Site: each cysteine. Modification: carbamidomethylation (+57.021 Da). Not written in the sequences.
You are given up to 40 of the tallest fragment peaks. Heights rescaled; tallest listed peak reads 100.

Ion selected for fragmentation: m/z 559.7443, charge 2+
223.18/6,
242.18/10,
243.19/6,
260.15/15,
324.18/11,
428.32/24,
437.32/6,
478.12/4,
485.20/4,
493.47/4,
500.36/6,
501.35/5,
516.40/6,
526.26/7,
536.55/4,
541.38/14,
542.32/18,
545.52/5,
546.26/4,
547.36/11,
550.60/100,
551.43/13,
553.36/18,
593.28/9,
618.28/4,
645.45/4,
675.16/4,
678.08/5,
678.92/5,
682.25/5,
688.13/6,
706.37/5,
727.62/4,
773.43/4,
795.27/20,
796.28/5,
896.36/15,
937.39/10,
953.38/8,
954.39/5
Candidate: FGTSCEITGF
How sure: 0.99
Modified residues: only the fixed ones
Formula: C49H71N11O17S
Precursor mass error: -0.9 ppm
Observed mass: 1117.474 Da
Peptide ends: one end was not made by the enzyme
Annotation:
223.18: y2
324.18: y3
437.32: y4
553.36: b5
682.25: b6
795.27: b7
896.36: b8
550.60: parent-H2O^2
796.28: b7 M+1

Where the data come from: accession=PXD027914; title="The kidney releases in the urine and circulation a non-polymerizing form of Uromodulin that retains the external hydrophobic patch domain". Organism of origin: Homo sapiens. Sample details: method: Orbitrap Fusion Lumos, chymotrypsin digest, CID. For digestion, chymotrypsin was used. Note that fragmentation was by CID. Fragments were measured at unit resolution, so match them within 0.5 m/z.